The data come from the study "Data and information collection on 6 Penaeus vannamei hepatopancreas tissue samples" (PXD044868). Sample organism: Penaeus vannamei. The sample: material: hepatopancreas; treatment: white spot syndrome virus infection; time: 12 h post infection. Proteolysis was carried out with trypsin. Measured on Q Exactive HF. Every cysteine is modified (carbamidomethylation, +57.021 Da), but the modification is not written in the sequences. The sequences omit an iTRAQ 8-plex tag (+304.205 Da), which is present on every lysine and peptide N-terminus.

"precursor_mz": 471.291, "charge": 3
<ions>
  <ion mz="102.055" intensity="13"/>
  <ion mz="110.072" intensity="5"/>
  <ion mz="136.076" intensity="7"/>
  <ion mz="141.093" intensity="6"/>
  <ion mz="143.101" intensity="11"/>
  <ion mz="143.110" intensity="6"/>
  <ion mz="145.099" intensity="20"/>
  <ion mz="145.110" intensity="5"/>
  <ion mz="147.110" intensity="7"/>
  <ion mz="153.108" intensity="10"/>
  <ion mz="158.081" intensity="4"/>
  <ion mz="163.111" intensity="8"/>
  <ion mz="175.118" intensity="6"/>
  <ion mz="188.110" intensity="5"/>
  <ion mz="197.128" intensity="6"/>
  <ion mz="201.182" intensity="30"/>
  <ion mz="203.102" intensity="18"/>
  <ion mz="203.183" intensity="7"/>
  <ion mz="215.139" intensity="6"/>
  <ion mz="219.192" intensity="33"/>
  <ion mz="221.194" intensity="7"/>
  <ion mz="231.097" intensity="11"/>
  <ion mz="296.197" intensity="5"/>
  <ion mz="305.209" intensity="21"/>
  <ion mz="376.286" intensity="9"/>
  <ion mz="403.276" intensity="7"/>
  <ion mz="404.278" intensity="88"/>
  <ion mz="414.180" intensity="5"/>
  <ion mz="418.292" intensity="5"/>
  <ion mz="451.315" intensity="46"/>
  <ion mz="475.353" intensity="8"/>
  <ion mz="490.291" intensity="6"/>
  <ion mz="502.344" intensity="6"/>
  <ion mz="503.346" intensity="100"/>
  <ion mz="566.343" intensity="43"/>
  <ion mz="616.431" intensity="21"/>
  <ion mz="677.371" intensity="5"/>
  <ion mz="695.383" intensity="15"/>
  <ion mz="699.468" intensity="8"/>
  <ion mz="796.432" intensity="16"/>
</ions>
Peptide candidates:
- VVITEDK: almost certain
Mods: only the fixed ones | Formula: C49[13C]14H110N14[15N]2O19 | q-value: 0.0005 | Source protein: Asparagine--tRNA ligase, cytoplasmic (C7M84_014166, A0A423SUA7)
Peaks accounted for: [(102.055, "E immonium"), (197.128, "int. IT-H2O"), (203.102, "int. TE-CO"), (215.139, "int. IT"), (231.097, "int. TE"), (305.209, "intact tag"), (376.286, "a1"), (404.278, "b1"), (451.315, "y1"), (475.353, "a2"), (503.346, "b2"), (566.343, "y2"), (616.431, "b3"), (677.371, "y3-H2O"), (695.383, "y3"), (699.468, "b4-H2O"), (796.432, "y4")]